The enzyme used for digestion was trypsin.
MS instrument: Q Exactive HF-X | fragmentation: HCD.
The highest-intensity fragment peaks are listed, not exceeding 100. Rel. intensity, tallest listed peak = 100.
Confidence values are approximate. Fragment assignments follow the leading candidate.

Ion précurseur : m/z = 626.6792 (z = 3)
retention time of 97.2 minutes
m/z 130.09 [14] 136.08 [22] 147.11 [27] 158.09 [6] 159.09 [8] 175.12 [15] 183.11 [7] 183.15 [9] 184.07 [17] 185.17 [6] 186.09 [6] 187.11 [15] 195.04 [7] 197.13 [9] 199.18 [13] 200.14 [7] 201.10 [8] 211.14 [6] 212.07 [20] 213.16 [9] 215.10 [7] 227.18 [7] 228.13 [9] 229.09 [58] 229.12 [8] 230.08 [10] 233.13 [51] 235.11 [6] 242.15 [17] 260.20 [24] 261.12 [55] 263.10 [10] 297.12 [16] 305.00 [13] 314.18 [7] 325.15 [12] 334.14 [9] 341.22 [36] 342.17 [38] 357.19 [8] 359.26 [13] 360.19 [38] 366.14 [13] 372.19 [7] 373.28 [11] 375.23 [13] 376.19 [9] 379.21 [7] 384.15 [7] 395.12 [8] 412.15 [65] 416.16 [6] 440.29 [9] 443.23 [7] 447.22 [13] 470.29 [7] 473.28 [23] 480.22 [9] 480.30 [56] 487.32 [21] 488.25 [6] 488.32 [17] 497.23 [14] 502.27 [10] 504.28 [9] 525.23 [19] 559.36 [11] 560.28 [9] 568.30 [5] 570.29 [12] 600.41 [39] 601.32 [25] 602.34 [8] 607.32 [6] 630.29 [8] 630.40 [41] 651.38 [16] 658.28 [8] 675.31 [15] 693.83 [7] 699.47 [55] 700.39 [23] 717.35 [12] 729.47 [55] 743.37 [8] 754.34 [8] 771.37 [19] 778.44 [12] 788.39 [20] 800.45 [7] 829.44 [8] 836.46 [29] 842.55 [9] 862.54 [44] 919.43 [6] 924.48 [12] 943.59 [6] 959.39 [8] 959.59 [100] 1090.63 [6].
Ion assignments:
* 130.09 = y1-NH3
* 136.08 = imm Y
* 147.11 = y1
* 201.10 = a2
* 212.07 = b2-NH3
* 229.09 = b2
* 260.20 = y2
* 314.18 = a3
* 325.15 = b3-NH3
* 334.14 = int(DFA)
* 341.22 = int(NIL)
* 342.17 = b3
* 359.26 = y3
* 360.19 = int(PYV)
* 376.19 = int(LDF)
* 440.29 = int(VIQV)
* 470.29 = y4-NH3
* 473.28 = int(PYVI)
* 480.30 = y8²⁺
* 487.32 = y4
* 504.28 = int(YVIQ)
* 570.29 = b5
* 600.41 = y5
* 699.47 = y6
* 717.35 = b6
* 771.37 = b7-NH3
* 788.39 = b7
* 862.54 = y7
* 919.43 = b8
* 959.59 = y8
* 1090.63 = y9
Hits:
* NNILDFAMPYVIQVLK (prob. 99%)
Modifications: none
Explained intensity: 45%